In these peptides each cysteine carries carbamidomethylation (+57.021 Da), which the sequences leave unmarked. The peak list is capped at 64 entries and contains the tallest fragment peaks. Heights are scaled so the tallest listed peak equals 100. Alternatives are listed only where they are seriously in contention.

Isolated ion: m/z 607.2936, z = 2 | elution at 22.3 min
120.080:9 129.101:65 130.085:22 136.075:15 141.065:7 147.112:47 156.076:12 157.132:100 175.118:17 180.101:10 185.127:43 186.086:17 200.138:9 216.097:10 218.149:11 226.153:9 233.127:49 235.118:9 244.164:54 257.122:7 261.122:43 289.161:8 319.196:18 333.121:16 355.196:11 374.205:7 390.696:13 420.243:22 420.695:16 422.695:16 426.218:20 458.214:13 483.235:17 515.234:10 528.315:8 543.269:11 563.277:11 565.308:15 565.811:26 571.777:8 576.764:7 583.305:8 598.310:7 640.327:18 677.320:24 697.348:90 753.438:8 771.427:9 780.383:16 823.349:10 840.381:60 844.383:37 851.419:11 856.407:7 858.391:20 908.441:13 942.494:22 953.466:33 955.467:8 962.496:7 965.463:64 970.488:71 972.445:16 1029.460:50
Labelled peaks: 147.112: y1; 218.149: y2; 319.196: y3; 420.243: y4; 583.305: y5; 640.327: y6; 697.348: y7; 844.383: y8; 422.695: y8^2; 458.214: y9^2; 972.445: y10; 1029.460: y11; 515.234: y11^2; 571.777: y12^2; 185.127: b2; 129.101: y1-H2O; 130.085: y1-NH3; 200.138: y2-H2O; 780.383: y8-CH4SO; 390.696: y8-CH4SO^2; 851.419: y9-CH4SO; 426.218: y9-CH4SO^2; 908.441: y10-CH4SO; 965.463: y11-CH4SO; 483.235: y11-CH4SO^2; 157.132: a2; 186.086: GGA internal; 333.121: GGAM(+15.99) internal; 136.075: immonium Y
Peptide: ALGGAM(+15.99)GGYTTAK, very high, 99%
Mods: oxidation on M6
Calculated mass: 1212.5809 Da
Precursor mass error: -6.8 ppm
Bond coverage: 12 of 12
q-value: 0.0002
Order not shown by the fragments: none

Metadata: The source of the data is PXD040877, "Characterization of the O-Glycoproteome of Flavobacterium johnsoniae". Sample species: Flavobacterium johnsoniae UW101. Protease for the digest: trypsin. The instrument in this experiment was Orbitrap Fusion Lumos.